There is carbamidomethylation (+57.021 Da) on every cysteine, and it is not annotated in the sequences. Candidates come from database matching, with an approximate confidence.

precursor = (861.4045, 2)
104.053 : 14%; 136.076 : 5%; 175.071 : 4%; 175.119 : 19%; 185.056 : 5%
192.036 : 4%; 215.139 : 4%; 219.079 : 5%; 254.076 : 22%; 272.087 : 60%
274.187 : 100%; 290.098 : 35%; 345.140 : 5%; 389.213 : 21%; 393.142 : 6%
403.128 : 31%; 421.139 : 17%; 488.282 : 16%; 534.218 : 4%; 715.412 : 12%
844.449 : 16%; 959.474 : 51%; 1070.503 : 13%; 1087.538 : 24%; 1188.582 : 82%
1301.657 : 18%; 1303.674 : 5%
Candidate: DSSMLTQDENIVDVR 99%
Calculated monoisotopic mass: 1720.7938 Da | Bonds covered: 11 of 14 | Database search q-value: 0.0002 | Measured neutral mass: 1720.794 Da | Order not fixed by the main ion series: D1-S3, N10-I11
Annotation:
* 274.19 = y2
* 1188.58 = y10
* 272.09 = b3-H2O
* 959.47 = y8
* 290.10 = b3
* 403.13 = b4-H2O
* 1087.54 = y9
* 389.21 = y3
* 175.12 = y1
* 1301.66 = y11
* 421.14 = b4
* 488.28 = y4
* 844.45 = y7
* 104.05 = M immonium
* 1070.50 = y9-NH3
* 715.41 = y6
* 393.14 = a4
* 219.08 = int(SM)
* 345.14 = int(TQD)
* 185.06 = b2-H2O
* 534.22 = b5
* 215.14 = int(LT)
* 175.07 = a2

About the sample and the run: Cleaved with trypsin. The peptide ions were fragmented by HCD; the mass spectrometer was Q Exactive HF.